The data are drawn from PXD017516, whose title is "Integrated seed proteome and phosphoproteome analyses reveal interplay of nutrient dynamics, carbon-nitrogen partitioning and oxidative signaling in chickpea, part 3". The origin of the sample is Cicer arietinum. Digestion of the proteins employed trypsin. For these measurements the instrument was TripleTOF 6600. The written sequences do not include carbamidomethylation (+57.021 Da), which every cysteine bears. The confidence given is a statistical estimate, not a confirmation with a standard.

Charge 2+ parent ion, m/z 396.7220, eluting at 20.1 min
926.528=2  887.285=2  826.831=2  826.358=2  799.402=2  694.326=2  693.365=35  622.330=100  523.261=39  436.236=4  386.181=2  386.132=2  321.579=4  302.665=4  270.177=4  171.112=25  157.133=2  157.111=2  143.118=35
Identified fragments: 436.24 y3 +NFR; 523.26 y4 +S; 622.33 y5 +V; 693.37 y6 +A; 171.11 b2 +VA; 270.18 b3 +V; 302.67 y5-H2O++; 143.12 a2
Matches:
  VAVSNFR [secure, 98%]
Modifications: none; Calculated mass: 791.4290 Da; Mass error: +0.6 ppm; Intensity explained: 91%; Backbone bonds with an ion: 4 of 6; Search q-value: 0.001; From protein: Coatomer subunit gamma (LOC101495461, A0A1S2Y9J5); Precursor neutral mass: 791.429 Da; Residues whose order the peaks leave open: N5-R7